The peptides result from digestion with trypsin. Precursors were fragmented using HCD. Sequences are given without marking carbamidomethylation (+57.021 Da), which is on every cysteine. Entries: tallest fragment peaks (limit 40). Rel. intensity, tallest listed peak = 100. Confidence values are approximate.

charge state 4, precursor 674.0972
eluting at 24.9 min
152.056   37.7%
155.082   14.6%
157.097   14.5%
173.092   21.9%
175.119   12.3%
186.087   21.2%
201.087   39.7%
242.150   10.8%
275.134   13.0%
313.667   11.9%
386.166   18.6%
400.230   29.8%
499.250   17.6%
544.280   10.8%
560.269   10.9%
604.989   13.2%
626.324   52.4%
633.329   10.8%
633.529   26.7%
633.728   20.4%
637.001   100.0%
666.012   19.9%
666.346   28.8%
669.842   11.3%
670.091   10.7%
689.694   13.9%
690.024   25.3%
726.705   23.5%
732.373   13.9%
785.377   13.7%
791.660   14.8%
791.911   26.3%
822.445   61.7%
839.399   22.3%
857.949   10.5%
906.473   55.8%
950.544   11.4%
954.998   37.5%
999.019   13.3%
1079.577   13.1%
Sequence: AEGQLQASPPGAAEGHLEKPVPEPQR
Conf.: 99%
PTMs: none | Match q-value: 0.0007 | Precursor neutral mass: 2692.360 Da
Assignments: y18³⁺ (637.001), y7 (822.445), y17²⁺ (906.473), y5 (626.324), b2 (201.087), y18²⁺ (954.998), y3 (400.230), y19³⁺ M+1 (666.346), b21³⁺ (690.024), a2 (173.092), int(GQ) (186.087), y19³⁺ (666.012), b4 (386.166), b5 (499.250), int(PG) (155.082), y20³⁺ (689.694), y21³⁺ (732.373), b8 (785.377), y9 (1079.577), y1 (175.119), y5²⁺ (313.667), y8 (950.544), p-NH3⁴⁺ (669.842), int(QL) (242.150), p-NH3⁴⁺ M+1 (670.091), y16²⁺ (857.949)